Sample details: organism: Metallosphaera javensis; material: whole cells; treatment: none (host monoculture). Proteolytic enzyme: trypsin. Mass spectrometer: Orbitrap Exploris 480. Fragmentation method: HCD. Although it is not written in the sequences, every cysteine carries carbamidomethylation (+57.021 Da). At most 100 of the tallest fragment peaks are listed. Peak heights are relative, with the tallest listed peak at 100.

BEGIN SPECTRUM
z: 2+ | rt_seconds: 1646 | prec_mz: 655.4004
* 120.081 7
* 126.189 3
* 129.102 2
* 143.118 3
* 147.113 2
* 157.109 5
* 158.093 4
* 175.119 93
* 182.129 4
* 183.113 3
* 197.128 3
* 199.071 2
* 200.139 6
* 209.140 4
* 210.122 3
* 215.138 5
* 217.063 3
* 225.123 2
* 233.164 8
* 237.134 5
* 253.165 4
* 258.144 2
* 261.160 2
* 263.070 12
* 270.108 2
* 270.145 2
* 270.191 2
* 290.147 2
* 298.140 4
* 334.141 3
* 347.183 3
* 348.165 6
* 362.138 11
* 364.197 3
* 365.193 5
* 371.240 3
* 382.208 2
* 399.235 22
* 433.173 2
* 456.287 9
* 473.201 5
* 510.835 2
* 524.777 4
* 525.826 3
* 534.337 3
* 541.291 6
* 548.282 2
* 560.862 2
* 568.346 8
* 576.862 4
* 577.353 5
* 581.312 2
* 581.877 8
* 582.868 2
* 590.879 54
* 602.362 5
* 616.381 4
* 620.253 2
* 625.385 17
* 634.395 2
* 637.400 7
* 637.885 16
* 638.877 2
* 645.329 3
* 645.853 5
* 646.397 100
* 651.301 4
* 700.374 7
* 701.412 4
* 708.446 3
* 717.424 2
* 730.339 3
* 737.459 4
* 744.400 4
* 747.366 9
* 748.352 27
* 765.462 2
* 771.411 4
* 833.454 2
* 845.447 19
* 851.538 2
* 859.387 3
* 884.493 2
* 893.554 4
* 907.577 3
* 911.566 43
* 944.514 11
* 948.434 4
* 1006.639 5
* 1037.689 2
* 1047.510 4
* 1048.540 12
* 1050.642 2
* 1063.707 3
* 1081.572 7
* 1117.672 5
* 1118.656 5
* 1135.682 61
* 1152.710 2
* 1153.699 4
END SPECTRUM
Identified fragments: {"y1": 175.12, "y2": 290.15, "y5": 602.36, "y8": 911.57, "y8++": 456.29, "y9++": 534.34, "y10++": 590.88, "b3": 399.24, "b6": 708.45, "b7": 765.46, "b8": 907.58, "b9++": 510.84, "b10": 1135.68, "b10++": 568.35, "y1-H2O": 157.11, "y1-NH3": 158.09, "y8-H2O": 893.55, "y9-NH3": 1050.64, "y9-NH3++": 525.83, "y10-H2O++": 581.88, "b2-H2O": 225.12, "b3-NH3": 382.21, "b10-H2O": 1117.67, "b10-NH3": 1118.66, "a2": 215.14, "a3": 371.24, "precursor-H2O++": 646.40, "internal GK(+14.02)": 200.14, "internal LR": 270.19}
Sequence: ELRPLVGK(+14.02)IDR (likely, 75%); ELRPLVGKID(+14.02)R (unlikely, 10%)
Observed mass: 1308.786 Da